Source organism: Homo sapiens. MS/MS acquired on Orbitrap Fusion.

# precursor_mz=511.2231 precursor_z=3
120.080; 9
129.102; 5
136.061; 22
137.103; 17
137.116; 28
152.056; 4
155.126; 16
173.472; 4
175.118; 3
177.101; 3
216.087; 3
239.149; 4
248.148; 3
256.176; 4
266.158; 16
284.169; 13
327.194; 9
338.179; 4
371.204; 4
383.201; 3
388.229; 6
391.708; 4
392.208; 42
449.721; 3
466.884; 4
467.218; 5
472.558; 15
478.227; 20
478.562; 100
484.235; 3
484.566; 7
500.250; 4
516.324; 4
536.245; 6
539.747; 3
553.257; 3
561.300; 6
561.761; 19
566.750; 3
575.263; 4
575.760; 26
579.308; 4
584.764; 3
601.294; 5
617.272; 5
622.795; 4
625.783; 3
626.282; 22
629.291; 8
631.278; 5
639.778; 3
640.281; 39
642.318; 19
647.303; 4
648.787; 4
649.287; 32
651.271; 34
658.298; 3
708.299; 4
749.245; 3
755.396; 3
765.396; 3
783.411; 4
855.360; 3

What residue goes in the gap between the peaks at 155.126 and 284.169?
The separation is 129.043, consistent with glutamate (E) at residue mass 129.043.

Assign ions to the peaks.
155.126  y1 +K[Label:13C(6)15N(2)]
284.169  y2 +E
783.411  y6
392.208  y6²⁺
449.721  y7²⁺ +D
338.179  b3 +GNR[Label:13C(6)15N(4)]
467.218  b4 +E
749.245  b6 +S[Phospho]D
137.116  y1-H2O
266.158  y2-H2O
561.300  y4-H2O
765.396  y6-H2O
383.201  y6-H2O²⁺
484.235  y8-H3PO4²⁺
536.245  b5-H3PO4
651.271  b6-H3PO4
855.360  b8-H3PO4
575.760  b10-H3PO4²⁺
640.281  b11-H3PO4²⁺
478.562  precursor-H3PO4³⁺
371.204  internal GFR[Label:13C(6)15N(4)]
500.250  internal GFR[Label:13C(6)15N(4)]E
120.080  imm F

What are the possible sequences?
GNR[Label:13C(6)15N(4)]ES[Phospho]DGFR[Label:13C(6)15N(4)]EEK[Label:13C(6)15N(2)] [firm]

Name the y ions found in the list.
y1, y2, y6 and y7.

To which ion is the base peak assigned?
For m/z 478.562, the assignment is precursor-H3PO4³⁺: the whole peptide after loss of phosphoric acid.

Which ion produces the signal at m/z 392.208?
m/z 392.208: y6²⁺, the last 6 residues (GFREEK), charge 2+.

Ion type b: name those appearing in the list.
b3, b4 and b6.